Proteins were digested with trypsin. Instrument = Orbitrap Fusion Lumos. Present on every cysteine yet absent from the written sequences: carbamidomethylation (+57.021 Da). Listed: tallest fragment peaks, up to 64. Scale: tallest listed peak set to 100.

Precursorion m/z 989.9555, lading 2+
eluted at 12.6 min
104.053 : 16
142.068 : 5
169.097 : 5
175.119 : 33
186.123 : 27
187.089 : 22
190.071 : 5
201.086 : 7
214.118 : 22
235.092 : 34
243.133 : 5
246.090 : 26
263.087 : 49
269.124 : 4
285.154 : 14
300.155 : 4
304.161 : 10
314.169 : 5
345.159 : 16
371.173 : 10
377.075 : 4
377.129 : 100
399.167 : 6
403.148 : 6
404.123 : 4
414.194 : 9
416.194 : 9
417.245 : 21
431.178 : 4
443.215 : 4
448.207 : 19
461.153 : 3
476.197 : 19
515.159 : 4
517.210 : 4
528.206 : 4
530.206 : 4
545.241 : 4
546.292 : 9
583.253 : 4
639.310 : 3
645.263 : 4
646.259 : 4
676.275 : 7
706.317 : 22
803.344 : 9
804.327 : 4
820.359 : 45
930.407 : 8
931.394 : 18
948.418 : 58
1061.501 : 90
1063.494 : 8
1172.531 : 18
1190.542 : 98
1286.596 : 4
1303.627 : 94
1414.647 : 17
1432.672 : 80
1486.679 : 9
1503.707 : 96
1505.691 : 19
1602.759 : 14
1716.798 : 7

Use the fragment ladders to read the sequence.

Precursor m/z 989.9555 at 2+ works out to 1977.896 Da neutral mass.

Reading from the C-terminal end, the y series starts at water plus a proton (19.018):
y1 175.119: +156.101 = R
y2 304.161: +129.042 = E
y3 417.245: +113.084 = L/I
y4 546.292: +129.047 = E
y5 706.317: +160.025 = C(+57.02)
y6 820.359: +114.042 = N
y7 948.418: +128.059 = Q
y8 1061.501: +113.083 = L/I
y9 1190.542: +129.041 = E
y10 1303.627: +113.085 = L/I
y11 1432.672: +129.045 = E
y12 1503.707: +71.035 = A
Spacing between the final y ion and MH+: 475.20 = unidentified residues

b-ion series, N-terminus onward, starting at 1.007 (a proton):
b2 263.087: +262.080 = a gap that may be D + F, or D + M(+15.99), or M + M (this step gives no order)
b3 377.129: +114.042 = N
b4 476.197: +99.068 = V
b6 676.275: +200.078 = a gap that may be A + E (this step gives no order)

From these steps alone: (262.080 Da)NVAELELQNCELER. Each L may be isoleucine.

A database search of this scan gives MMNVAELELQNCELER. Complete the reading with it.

MM weighs 262.081, for the gap of 262.080.
The whole peptide comes to 1977.896 Da, against 1977.896 measured.

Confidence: 99%
Fragment ions:
104.053	imm(M)
175.119	y1
186.123	NV-CO internal
201.086	AE internal
214.118	NV internal
235.092	a2
243.133	EL internal
246.090	MN internal
263.087	b2
285.154	NVA internal
300.155	VAE internal
304.161	y2
314.169	AEL internal
345.159	MNV internal
377.129	b3
404.123	NCE internal
414.194	NVAE internal
416.194	MNVA internal
417.245	y3
443.215	AELE internal
476.197	b4
517.210	NCEL internal
530.206	b5-NH3
546.292	y4
676.275	b6
706.317	y5
820.359	y6
930.407	y7-H2O
931.394	y7-NH3
948.418	y7
1061.501	y8
1172.531	y9-H2O
1190.542	y9
1286.596	y10-NH3
1303.627	y10
1414.647	y11-H2O
1432.672	y11
1486.679	y12-NH3
1503.707	y12